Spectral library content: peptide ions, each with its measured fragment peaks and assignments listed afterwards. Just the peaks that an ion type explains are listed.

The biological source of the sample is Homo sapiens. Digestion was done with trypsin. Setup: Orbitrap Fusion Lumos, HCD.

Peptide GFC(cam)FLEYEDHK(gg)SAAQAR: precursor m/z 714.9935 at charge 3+
177.102 431 a2
205.098 123 b2
280.112 274 int. FC(cam)-CO
308.105 179 int. FC(cam)
337.133 98 a3
365.128 369 b3
421.189 123 int. C(cam)FL
491.758 98 y8^2
549.277 128 y9^2
603.322 259 y6
695.331 568 y11^2
750.847 308 y12-H2O^2
751.334 183 y12-NH3^2
759.853 673 y12^2
816.393 999 y13^2
845.463 175 y7
889.928 941 y14^2
969.944 708 y15^2
1389.643 119 y11
How sure: very high, 99%

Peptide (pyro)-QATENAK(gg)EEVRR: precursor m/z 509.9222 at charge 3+
155.081 135 a2
175.118 75 y1
183.076 82 b2
203.101 82 int. TE-CO
213.086 49 int. TE-H2O
215.647 109 y3^2
231.097 110 int. TE
256.129 39 a3
266.112 69 b3-H2O
280.168 50 y4^2
284.123 118 b3
344.690 91 y5^2
395.155 99 b4-H2O
449.233 59 y10^3
465.758 206 y6^2
501.277 534 y7^2
503.917 74 precursor-H2O^3
549.786 245 y8-NH3^2
558.299 999 y8^2
598.249 50 b6
613.816 263 y9-H2O^2
622.820 555 y9^2
664.834 67 y10-NH3^2
671.348 46 y5-NH3
673.344 287 y10^2
How sure: very high, 99%

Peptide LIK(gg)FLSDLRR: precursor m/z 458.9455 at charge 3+
120.081 27 imm(F)
175.119 151 y1
199.180 413 a2
214.143 28 y3-NH3^2
222.656 495 y3^2
227.176 53 b2
233.164 37 int. FL-CO
261.159 16 int. FL
323.685 39 y5^2
362.219 22 int. K(gg)F-CO
380.228 82 y6^2
390.214 32 int. K(gg)F
427.278 26 y3-NH3
444.304 80 y3
453.762 376 y7^2
469.314 45 b3
503.297 56 int. IK(gg)F
542.307 17 y4-NH3
559.333 15 y4
565.829 34 y8-H2O^2
566.320 84 y8-NH3^2
574.830 999 y8^2
616.378 16 b4
622.864 26 y9-NH3^2
628.351 22 y5-H2O
629.337 74 y5-NH3
631.372 404 y9^2
646.363 38 y5
742.417 82 y6-NH3
759.443 19 y6
888.510 16 y7-H2O
889.487 70 y7-NH3
906.510 24 y7
How sure: very high, 99%

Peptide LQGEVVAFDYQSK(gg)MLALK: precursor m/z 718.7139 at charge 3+
187.071 193 int. GE
225.122 554 b2-NH3
242.150 999 b2
260.196 422 y2
286.140 878 int. GEV
331.235 361 y3
385.206 244 int. GEVV
444.318 218 y4
575.361 236 y5
729.380 296 y11^2
729.875 303 y11^2 13C
764.889 333 y12^2
863.962 232 y14^2
904.527 935 y7
956.994 459 y16^2
1032.583 549 y8
1195.642 450 y9
1310.684 827 y10
1457.746 878 y11
1528.784 693 y12
1529.779 746 y12 13C
How sure: very high, 99%